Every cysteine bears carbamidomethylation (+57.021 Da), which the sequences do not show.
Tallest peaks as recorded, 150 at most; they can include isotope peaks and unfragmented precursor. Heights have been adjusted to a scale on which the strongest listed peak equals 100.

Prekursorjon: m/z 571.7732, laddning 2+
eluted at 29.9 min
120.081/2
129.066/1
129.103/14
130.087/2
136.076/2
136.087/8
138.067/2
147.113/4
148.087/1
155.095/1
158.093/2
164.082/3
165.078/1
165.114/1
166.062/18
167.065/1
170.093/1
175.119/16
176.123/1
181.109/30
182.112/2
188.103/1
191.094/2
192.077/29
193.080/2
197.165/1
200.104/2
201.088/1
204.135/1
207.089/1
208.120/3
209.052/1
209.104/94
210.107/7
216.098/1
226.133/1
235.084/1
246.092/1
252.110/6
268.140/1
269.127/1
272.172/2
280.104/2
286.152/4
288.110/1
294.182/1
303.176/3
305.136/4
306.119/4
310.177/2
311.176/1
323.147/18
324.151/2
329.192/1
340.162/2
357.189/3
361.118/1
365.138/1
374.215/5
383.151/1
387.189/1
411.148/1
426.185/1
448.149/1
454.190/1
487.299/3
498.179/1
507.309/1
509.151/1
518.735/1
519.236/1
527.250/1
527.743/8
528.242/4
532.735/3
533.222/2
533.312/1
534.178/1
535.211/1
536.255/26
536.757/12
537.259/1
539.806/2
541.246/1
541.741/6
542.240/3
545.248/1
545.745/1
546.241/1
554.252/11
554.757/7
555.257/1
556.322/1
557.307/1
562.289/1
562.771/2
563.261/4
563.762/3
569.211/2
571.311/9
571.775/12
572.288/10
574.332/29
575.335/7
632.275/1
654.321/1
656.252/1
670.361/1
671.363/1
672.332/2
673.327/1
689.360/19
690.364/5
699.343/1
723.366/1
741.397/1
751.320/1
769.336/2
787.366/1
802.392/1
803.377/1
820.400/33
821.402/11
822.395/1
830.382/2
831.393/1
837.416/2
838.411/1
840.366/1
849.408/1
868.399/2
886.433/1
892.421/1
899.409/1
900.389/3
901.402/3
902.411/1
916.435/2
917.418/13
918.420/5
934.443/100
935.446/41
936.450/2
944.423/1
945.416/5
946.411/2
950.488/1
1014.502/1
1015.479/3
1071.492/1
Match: AHNMDSLAQR (confidence 0.99)
Chemical formula: C45H75N17O16S; Mass error: +1.8 ppm; Explained intensity: 72%; Backbone bonds with an ion: 9 of 9; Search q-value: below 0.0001; Protein: Uncharacterized protein (A0A8R2M5H8); Residues: 57-66
Explained peaks:
* 158.09 = y1-NH3
* 175.12 = y1
* 176.12 = y1 13C
* 181.11 = a2
* 182.11 = a2 13C
* 191.09 = b2-H2O
* 200.10 = AQ internal
* 209.10 = b2
* 210.11 = b2 13C
* 246.09 = NM internal
* 252.11 = HN internal
* 286.15 = y2-NH3
* 303.18 = y2
* 305.14 = b3-H2O
* 306.12 = b3-NH3
* 323.15 = b3
* 324.15 = b3 13C
* 357.19 = y3-NH3
* 361.12 = NMD internal
* 374.22 = y3
* 383.15 = HNM internal
* 387.19 = DSLA internal
* 448.15 = NMDS internal
* 454.19 = b4
* 487.30 = y4
* 498.18 = HNMD internal
* 527.25 = y9-H2O++
* 527.74 = y9-NH3++
* 528.24 = y9-NH3++ 13C
* 536.26 = y9++
* 536.76 = y9++ 13C
* 537.26 = y9++ 13C2
* 556.32 = y5-H2O
* 557.31 = y5-NH3
* 562.77 = p-H2O++
* 563.26 = p-NH3++
* 563.76 = p-NH3++ 13C
* 569.21 = b5
* 571.78 = p++
* 574.33 = y5
* 575.34 = y5 13C
* 656.25 = b6
* 672.33 = y6-NH3
* 689.36 = y6
* 690.36 = y6 13C
* 751.32 = b7-H2O
* 769.34 = b7
* 802.39 = y7-H2O
* 803.38 = y7-NH3
* 820.40 = y7
* 821.40 = y7 13C
* 840.37 = b8
* 916.44 = y8-H2O
* 917.42 = y8-NH3
* 918.42 = y8-NH3 13C
* 934.44 = y8
* 935.45 = y8 13C
* 936.45 = y8 13C2

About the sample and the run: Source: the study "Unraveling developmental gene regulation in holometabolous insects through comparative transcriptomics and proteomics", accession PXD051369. Organism of origin: Bombyx mori. Conditions of this sample: material: whole animal; time: pupa, day 3 post-pupation; stage: pupa. The proteins were cleaved with trypsin. How were the spectra acquired? On Orbitrap Exploris 480, using HCD.